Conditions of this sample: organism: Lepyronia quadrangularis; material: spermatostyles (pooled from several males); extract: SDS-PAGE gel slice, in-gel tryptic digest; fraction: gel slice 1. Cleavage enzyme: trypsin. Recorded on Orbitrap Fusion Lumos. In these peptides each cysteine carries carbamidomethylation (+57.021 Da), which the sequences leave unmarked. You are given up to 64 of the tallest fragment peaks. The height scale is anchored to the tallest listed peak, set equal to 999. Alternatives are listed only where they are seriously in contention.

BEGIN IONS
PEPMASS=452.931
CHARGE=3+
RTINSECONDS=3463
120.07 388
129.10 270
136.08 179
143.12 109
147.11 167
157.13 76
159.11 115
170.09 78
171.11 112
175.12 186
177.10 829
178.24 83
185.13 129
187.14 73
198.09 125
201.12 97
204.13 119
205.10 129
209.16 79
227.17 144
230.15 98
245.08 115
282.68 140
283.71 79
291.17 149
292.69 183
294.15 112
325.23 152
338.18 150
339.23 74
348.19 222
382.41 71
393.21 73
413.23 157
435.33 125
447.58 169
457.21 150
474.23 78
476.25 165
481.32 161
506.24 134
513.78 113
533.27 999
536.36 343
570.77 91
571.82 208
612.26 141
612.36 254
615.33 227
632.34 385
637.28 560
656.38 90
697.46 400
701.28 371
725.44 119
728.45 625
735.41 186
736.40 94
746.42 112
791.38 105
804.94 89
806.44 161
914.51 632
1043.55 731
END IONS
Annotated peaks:
129.10  y1-H2O
147.11  y1
204.13  y2
291.17  y3
348.19  y4
476.25  y6
481.32  b4
533.27  y7
612.36  b5
632.34  y8
ID: RKPVMLVGGAGSGK, probability 0.99
PTMs: none; Elemental formula: C58H105N19O16S; Bond coverage: 9 of 13; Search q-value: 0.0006; From protein: Uncharacterized protein (g.22145, A0A1B6GCI3); Location: 2651-2664; Precursor neutral mass: 1355.771 Da; Residues the ladder does not order: R1-V4, G9-A10